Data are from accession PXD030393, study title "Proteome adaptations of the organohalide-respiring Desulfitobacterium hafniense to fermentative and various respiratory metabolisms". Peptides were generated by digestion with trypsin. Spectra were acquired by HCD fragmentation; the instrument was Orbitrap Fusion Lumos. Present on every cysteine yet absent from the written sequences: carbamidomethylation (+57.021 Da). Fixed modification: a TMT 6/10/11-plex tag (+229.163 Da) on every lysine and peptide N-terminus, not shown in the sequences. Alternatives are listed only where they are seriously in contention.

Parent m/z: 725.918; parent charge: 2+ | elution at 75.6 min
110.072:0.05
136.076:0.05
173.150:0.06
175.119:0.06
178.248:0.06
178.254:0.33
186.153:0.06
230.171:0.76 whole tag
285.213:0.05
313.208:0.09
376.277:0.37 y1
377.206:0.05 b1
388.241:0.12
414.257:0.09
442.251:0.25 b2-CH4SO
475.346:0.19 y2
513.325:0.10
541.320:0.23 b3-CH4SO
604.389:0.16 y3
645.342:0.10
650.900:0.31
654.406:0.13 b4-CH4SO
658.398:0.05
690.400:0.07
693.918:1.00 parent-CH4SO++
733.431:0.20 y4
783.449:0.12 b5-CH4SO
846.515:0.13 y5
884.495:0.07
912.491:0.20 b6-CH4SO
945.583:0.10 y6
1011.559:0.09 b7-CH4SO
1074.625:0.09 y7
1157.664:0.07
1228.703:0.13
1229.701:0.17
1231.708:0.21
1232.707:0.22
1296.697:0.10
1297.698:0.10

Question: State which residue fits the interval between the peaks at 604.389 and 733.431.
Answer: Taking the difference yields 129.042, in agreement with glutamate (E), residue mass 129.043.

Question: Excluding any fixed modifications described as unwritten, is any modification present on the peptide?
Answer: Yes. Modification list: oxidation on M1.

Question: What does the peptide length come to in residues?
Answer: A total of 8 residues.

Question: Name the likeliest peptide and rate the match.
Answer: M(ox)EVIEEVK
Estimated probability: 99%
Competing matches: none

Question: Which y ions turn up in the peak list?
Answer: y1, y2, y3, y4, y5, y6 and y7.